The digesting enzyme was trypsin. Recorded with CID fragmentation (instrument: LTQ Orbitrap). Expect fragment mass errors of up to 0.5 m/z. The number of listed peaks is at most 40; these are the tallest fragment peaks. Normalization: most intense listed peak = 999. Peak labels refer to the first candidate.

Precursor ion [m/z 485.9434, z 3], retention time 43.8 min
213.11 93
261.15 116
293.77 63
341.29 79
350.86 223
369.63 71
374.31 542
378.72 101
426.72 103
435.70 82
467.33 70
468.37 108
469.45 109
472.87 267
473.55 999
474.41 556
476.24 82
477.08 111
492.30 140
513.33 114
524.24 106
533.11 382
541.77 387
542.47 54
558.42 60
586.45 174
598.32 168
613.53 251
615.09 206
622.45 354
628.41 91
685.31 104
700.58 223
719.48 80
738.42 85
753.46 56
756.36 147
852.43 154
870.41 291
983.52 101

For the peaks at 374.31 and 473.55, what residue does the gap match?
The gap comes to 99.24. The residue that fits is valine (V), residue mass 99.07.

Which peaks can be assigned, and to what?
261.15 y2 +NK
374.31 y3 +L
473.55 y4 +V
586.45 y5 +I
293.77 y5++
700.58 y6 +N
350.86 y6++
558.42 y11++
622.45 y12++ +Q
213.11 b2 +IV
341.29 b3 +Q
513.33 b5 +TA
628.41 b6 +D
685.31 b7 +G
756.36 b8 +A
378.72 b8++
870.41 b9 +N
435.70 b9++
983.52 b10 +I
492.30 b10++
541.77 b11++ +V
598.32 b12++ +L
613.53 y12-H2O++
738.42 b8-H2O
369.63 b8-H2O++
852.43 b9-H2O
426.72 b9-H2O++
533.11 b11-H2O++

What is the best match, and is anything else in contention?
IVQTADGANIVLNK, probability 0.99

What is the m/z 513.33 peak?
Assignment for m/z 513.33: b5, i.e. the first 5 residues (IVQTA), charge 1+.

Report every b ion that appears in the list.
b2, b3, b5, b6, b7, b8, b9, b10, b11 and b12.